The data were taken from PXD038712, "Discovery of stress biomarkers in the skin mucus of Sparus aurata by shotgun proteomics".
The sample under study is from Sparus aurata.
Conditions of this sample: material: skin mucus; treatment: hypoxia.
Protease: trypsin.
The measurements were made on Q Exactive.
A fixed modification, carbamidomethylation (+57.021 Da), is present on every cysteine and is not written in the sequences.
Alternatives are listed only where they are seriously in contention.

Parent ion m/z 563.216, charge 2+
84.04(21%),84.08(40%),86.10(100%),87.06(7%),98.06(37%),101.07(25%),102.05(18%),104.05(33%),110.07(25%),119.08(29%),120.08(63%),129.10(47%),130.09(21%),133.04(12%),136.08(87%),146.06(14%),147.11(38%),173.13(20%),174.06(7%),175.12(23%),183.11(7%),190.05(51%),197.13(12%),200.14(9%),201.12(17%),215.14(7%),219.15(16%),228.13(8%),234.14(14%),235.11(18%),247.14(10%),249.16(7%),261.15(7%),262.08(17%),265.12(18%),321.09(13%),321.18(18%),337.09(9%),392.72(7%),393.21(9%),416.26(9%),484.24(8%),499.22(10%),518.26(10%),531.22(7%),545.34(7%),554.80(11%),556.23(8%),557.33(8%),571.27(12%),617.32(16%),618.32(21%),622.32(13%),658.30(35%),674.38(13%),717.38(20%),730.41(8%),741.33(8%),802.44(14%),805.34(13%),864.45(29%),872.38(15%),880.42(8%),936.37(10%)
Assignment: [Acetyl]-M[Oxidation]MM[Oxidation]SSYSSK [high, 95%]
Modified residues: acetylation on the N-terminus, oxidation on M1 and oxidation on M3
Formula: C44H72N10O18S3
Share of listed intensity explained: 37%
Backbone bonds with an ion: 8 of 8
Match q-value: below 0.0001
Organism: Sparus aurata
Measured neutral mass: 1124.417 Da
Interpreted peaks: 147.11 y1, 234.14 y2, 321.18 y3, 484.24 y4, 571.27 y5, 658.30 y6, 805.34 y7, 936.37 y8, 190.05 b1, 321.09 b2, 129.10 y1-H2O, 130.09 y1-NH3, 741.33 y7-CH4SO, 872.38 y8-CH4SO, 531.22 precursor-CH4SO^2+, 84.08 imm K-NH3, 104.05 imm M, 136.08 imm Y
Likely interfering peptide: TCFVSDLQR/2 at m/z 563.27, with 175.12 y1, 262.08 b2, 416.26 y3, 618.32 y5, 717.38 y6, 864.45 y7